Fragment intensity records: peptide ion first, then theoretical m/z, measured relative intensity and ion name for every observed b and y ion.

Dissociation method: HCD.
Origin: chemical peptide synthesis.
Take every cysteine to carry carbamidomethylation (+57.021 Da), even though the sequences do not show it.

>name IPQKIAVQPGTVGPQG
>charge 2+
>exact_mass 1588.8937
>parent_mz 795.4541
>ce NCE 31
mz,RA,Ion
204.098,0.11,y(2)
211.144,0.04,b(2)
301.151,0.89,y(3)
339.203,0.05,b(3)
358.172,0.95,y(4)
439.777,0.01,b(8)^2
457.241,0.19,y(5)
467.298,0.12,b(4)
567.338,0.06,b(11)^2
580.382,0.16,b(5)
615.310,0.03,y(7)
645.382,0.03,b(13)^2
651.419,0.19,b(6)
712.362,1.00,y(8)
738.912,0.11,y(15)^2
750.487,0.41,b(7)
757.938,0.02,b(15)^2
840.421,0.14,y(9)
878.546,0.79,b(8)
975.599,0.03,b(9)
1032.620,0.04,b(10)
1133.668,0.12,b(11)
1232.736,0.32,b(12)
1289.758,0.21,b(13)
1379.764,0.02,y(14)

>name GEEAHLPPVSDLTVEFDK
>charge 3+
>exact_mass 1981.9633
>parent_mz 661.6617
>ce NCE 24
mz,RA,Ion
147.113,0.04,y(1)
187.071,0.10,b(2)
262.140,0.07,y(2)
316.114,0.01,b(3)
367.677,0.30,b(7)^2
369.687,0.04,y(6)^2
409.208,0.14,y(3)
416.203,0.88,b(8)^2
426.229,0.08,y(7)^2
465.738,0.24,b(9)^2
509.254,0.11,b(10)^2
524.210,0.04,b(5)
527.259,0.08,y(9)^2
538.251,0.27,y(4)
566.767,0.34,b(11)^2
623.309,0.12,b(12)^2
625.319,0.06,y(11)^2
637.319,0.43,y(5)
673.833,0.20,b(13)^2
723.367,0.02,b(14)^2
734.347,0.18,b(7)
738.367,1.00,y(6)
787.888,0.01,b(15)^2
834.436,0.02,y(15)^2
851.451,0.21,y(7)
898.957,0.04,y(16)^2
930.468,0.24,b(9)
966.478,0.19,y(8)
1017.500,0.05,b(10)
1053.510,0.57,y(9)
1132.527,0.24,b(11)
1152.578,0.05,y(10)
1245.611,0.02,b(12)
1249.631,0.02,y(11)
1346.659,0.02,b(13)

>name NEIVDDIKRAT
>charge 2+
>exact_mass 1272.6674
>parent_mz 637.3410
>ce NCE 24
mz,RA,Ion
120.066,0.02,y(1)
244.093,1.00,b(2)
347.204,0.17,y(3)
357.177,0.86,b(3)
409.722,0.04,y(7)^2
456.245,0.18,b(4)
459.256,0.13,y(8)^2
475.299,0.13,y(4)
515.798,0.75,y(9)^2
542.293,0.16,b(9)^2
571.272,0.05,b(5)
577.812,0.24,b(10)^2
580.320,0.18,y(10)^2
588.383,0.15,y(5)
686.299,0.09,b(6)
703.410,0.23,y(6)
799.383,0.03,b(7)
818.437,0.55,y(7)
917.505,0.89,y(8)
927.478,0.03,b(8)
1030.589,0.33,y(9)